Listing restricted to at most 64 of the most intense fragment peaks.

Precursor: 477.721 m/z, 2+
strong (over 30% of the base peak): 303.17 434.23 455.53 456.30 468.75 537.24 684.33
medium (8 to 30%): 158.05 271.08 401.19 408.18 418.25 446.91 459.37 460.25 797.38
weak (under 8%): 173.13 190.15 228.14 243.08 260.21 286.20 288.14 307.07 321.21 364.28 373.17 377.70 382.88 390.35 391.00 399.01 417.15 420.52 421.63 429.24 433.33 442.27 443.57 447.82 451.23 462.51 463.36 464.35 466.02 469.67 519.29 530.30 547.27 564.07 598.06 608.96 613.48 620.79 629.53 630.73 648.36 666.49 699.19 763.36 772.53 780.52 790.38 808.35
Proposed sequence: (+43.01)-NLFETC(+57.02)K
Certainty: fairly confident, 90%
Could also be: none close
Modifications: carbamylation on the N-terminus and carbamidomethylation on C6
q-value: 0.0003
Observed mass: 953.427 Da
What each peak is: 307.07 (y2 +C(+57.02)K) | 408.18 (y3 +T) | 537.24 (y4 +E) | 684.33 (y5 +F) | 797.38 (y6 +L) | 158.05 (b1 +(+43.01)-N) | 271.08 (b2 +L) | 418.25 (b3 +F) | 547.27 (b4 +E) | 648.36 (b5 +T) | 808.35 (b6 +C(+57.02)) | 401.19 (b3-NH3) | 530.30 (b4-NH3) | 790.38 (b6-H2O) | 243.08 (a2) | 468.75 (p-H2O^2+)

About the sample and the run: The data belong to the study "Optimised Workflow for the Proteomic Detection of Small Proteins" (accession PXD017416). Origin (species): Bacillus subtilis subsp. subtilis str. 168. Recorded for this sample: strain: 168 trp+; material: cells; extract: Lys-C digest; method: LTQ Orbitrap Elite, CID. Ion dissociation was performed by CID. MS2 resolution: low (0.5 m/z tolerance).